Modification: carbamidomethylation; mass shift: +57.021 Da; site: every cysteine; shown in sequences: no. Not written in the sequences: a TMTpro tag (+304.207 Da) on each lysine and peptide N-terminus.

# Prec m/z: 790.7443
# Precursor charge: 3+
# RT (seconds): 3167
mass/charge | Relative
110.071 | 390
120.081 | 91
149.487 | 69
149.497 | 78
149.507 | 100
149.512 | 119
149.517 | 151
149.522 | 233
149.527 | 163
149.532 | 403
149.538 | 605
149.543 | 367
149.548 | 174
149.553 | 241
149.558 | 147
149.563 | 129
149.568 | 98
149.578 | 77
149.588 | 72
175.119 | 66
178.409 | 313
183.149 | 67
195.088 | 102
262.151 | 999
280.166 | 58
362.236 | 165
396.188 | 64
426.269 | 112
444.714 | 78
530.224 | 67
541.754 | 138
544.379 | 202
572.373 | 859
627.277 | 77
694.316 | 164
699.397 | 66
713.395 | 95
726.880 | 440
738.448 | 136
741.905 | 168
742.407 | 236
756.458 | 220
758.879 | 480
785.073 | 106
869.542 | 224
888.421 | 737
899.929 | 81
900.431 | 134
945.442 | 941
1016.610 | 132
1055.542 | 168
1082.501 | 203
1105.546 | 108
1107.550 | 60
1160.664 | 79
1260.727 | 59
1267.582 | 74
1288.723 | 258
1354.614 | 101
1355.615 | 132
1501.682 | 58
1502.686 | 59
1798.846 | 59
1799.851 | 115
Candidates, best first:
1. GPIPSLFSGQHGPPPYGDSR: 0.99
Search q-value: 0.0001
Protein: Death-inducer obliterator 1 (DIDO1, Q9BTC0)
Location: 1805-1824
Order not fixed by the main ion series: P2-I3, P4-S5, P15-D18
Ions assigned: [(262.151, "y2"), (945.442, "y9"), (572.373, "b3"), (888.421, "y8"), (110.071, "Imm-H"), (1288.723, "b10"), (742.407, "b12++ M+1"), (869.542, "b6"), (756.458, "b5"), (1082.501, "y10"), (544.379, "a3"), (741.905, "b12++"), (362.236, "b1"), (694.316, "y6"), (541.754, "y10++"), (738.448, "b5-H2O"), (900.431, "y17++ M+1"), (1355.615, "y13 M+1"), (1016.610, "b7"), (1799.851, "y17 M+1"), (785.073, "parent-NH3+++"), (195.088, "HG internal"), (1354.614, "y13"), (713.395, "b11++"), (120.081, "Imm-F"), (899.929, "y17++"), (1160.664, "b9"), (444.714, "y8++"), (627.277, "PPPYGD internal"), (1267.582, "y12"), (530.224, "PPYGD internal"), (175.119, "y1"), (396.188, "y7++"), (1502.686, "y14 M+1"), (1260.727, "a10"), (1798.846, "y17"), (1501.682, "y14")]

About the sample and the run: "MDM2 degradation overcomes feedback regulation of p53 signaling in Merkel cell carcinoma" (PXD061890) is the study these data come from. Species sampled: Homo sapiens. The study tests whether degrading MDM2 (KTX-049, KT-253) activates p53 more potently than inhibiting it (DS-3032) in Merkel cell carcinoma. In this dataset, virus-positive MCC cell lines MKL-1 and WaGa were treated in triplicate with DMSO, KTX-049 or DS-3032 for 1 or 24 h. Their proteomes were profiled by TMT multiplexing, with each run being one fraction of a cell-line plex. Peptides were generated by digestion with trypsin. Peptides were fragmented with HCD and the spectra were recorded on Orbitrap Fusion Lumos.